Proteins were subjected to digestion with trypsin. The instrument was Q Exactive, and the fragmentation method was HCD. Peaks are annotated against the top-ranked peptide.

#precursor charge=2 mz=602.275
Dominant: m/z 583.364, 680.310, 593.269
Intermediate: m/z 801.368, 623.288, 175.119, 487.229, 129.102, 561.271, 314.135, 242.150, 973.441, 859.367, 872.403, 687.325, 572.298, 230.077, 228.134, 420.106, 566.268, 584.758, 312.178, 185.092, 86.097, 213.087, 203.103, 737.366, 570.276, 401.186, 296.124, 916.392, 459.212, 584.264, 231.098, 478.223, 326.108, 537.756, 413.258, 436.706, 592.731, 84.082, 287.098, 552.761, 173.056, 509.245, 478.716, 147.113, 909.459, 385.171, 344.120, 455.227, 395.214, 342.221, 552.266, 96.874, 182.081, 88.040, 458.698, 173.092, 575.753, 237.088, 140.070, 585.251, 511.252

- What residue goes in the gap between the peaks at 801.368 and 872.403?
  Observed difference: 71.035. Matching residue: alanine (A). Residue mass: 71.037.

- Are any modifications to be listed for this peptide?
  Yes, the peptide carries oxidation on M8.

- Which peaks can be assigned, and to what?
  {"175.119": "y1", "312.178": "y2", "459.212": "y3", "572.298": "y4", "687.325": "y5", "801.368": "y6", "401.186": "y6++", "872.403": "y7", "436.706": "y7++", "487.229": "y8++", "537.756": "y9++", "231.098": "b2", "395.214": "y3-CH4SO", "737.366": "y6-CH4SO", "909.459": "y8-CH4SO", "455.227": "y8-CH4SO++", "478.223": "y8-H2O++", "478.716": "y8-NH3++", "213.087": "b2-H2O", "314.135": "b3-H2O", "385.171": "b4-H2O", "203.103": "a2", "570.276": "precursor-CH4SO++", "593.269": "precursor-H2O++", "86.097": "Imm-L/I", "88.040": "Imm-D"}

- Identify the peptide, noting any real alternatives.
  ETTANDLM[Oxidation]HR (99%)

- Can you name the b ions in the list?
  b2.

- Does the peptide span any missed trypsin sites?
  No missed cleavages.